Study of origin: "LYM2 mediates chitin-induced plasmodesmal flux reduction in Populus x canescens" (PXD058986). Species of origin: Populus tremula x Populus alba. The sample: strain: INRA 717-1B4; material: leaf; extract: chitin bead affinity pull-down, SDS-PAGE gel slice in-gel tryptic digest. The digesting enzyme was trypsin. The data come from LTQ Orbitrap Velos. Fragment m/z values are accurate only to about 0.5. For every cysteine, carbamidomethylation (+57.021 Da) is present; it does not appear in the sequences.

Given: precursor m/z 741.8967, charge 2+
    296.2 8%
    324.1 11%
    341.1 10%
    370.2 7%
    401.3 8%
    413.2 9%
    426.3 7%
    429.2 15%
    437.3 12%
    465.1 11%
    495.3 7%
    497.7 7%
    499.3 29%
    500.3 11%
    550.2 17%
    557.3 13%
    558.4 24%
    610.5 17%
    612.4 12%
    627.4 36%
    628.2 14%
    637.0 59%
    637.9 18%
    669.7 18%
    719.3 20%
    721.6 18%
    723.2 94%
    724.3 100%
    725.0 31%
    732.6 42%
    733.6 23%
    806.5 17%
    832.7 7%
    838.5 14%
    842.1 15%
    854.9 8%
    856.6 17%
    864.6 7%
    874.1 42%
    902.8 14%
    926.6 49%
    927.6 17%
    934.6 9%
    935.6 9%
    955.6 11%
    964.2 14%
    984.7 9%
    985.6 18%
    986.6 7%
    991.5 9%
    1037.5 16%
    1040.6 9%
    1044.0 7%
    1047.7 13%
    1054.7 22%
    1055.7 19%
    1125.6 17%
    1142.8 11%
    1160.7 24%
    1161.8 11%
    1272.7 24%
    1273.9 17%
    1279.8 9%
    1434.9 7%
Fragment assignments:
y5: 499.3
y6: 627.4
y8: 926.6
y9: 1054.7
y10: 1125.6
y11: 1272.7
y11++: 637.0
b4: 429.2
b5: 557.3
b7: 856.6
b8: 984.7
b10: 1142.8
b11: 1279.8
y9-NH3: 1037.5
b7-H2O: 838.5
a4: 401.3
p-H2O++: 732.6
y5 isotope: 500.3
y6 isotope: 628.2
y8 isotope: 927.6
y11 isotope: 1273.9
Peptide matches:
1. PIFAQWIQSAHGK 99%
Chemical formula: C70H103N19O17 | Theoretical neutral mass: 1481.7779 Da | Mass error: +0.6 ppm | Matched intensity: 37% | Bond coverage: 8 of 12 | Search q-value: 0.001 | Neutral mass: 1481.779 Da | Peptide ends: one end was not made by the enzyme | Order not fixed by the main ion series: P1-I2, W6-I7, S9-A10, G12-K13